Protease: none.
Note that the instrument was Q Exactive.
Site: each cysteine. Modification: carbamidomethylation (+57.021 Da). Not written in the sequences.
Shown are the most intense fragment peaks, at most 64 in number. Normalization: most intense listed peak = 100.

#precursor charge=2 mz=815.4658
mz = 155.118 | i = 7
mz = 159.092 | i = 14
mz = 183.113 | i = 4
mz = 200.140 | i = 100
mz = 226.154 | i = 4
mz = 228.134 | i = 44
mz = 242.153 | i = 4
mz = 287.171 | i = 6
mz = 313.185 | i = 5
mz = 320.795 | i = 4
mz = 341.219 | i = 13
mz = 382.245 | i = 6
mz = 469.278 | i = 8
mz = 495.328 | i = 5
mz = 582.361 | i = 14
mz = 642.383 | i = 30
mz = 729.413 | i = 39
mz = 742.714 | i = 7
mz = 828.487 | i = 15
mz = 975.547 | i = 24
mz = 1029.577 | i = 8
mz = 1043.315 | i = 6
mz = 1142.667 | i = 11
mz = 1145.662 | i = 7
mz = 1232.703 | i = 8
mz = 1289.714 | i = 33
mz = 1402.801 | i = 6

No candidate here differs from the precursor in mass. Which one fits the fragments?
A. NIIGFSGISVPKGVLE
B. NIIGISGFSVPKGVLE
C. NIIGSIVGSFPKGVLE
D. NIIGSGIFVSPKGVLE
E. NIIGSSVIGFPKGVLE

(D)
A count of matched b and y ions gives 7 for A, 8 for B, 7 for C, 10 for D and 7 for E.

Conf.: 99%
Peak labels:
| m/z | ion |
|---|---|
| 200.140 | a2 |
| 228.134 | b2 |
| 729.413 | y7 |
| 1289.714 | y13 |
| 642.383 | y6 |
| 975.547 | y9 |
| 828.487 | y8 |
| 341.219 | b3 |
| 1232.703 | y12 |
| 1145.662 | y11 |
| 1402.801 | y14 |
| 382.245 | PKGV internal |
| 495.328 | PKGVL internal |
| 313.185 | SPK internal |
| 226.154 | PK internal |